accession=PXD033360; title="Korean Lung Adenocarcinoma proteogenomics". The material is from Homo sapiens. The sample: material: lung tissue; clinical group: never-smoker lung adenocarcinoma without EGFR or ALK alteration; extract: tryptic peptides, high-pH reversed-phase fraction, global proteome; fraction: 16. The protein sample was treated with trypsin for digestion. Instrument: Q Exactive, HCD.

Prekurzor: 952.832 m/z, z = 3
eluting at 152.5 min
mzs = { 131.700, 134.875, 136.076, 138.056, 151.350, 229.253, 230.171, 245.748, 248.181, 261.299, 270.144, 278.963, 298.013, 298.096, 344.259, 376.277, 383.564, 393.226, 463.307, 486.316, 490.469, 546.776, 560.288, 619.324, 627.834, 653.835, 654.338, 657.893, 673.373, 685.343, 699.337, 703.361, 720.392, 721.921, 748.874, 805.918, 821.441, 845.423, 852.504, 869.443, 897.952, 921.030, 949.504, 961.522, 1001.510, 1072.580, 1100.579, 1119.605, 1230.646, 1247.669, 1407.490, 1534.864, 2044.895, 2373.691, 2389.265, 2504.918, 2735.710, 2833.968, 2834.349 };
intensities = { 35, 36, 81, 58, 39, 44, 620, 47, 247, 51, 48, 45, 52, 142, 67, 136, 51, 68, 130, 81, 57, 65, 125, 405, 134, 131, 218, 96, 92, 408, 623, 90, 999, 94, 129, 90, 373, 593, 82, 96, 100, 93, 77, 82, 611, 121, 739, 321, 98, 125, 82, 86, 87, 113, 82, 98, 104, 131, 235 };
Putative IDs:
* (tmt)-SNELGDVGVHC(cam)VLQGLQTPSC(cam)K(tmt) (confident)
Chemical formula: C115[13C]8H204N32[15N]2O39S2
Monoisotopic mass: 2855.4675 Da
Protein: Ribonuclease inhibitor (RNH1, P13489)
Protein positions: 65-86
Protein's organism: Homo sapiens
Neutral mass: 2855.474 Da
Identified fragments: 230.171 whole tag | 298.096 internal HC(cam) | 376.277 y1 | 393.226 internal VGVH | 560.288 b3 | 619.324 b10++ | 673.373 b4 | 699.337 b11++ | 703.361 y4-NH3 | 720.392 y4 | 748.874 b12++ | 821.441 y5 | 845.423 b6 | 869.443 b14++ | 897.952 b15++ | 949.504 y6 | 1001.510 b8 | 1072.580 a9 | 1100.579 b9 | 1119.605 y8 | 1230.646 y9-NH3 | 1247.669 y9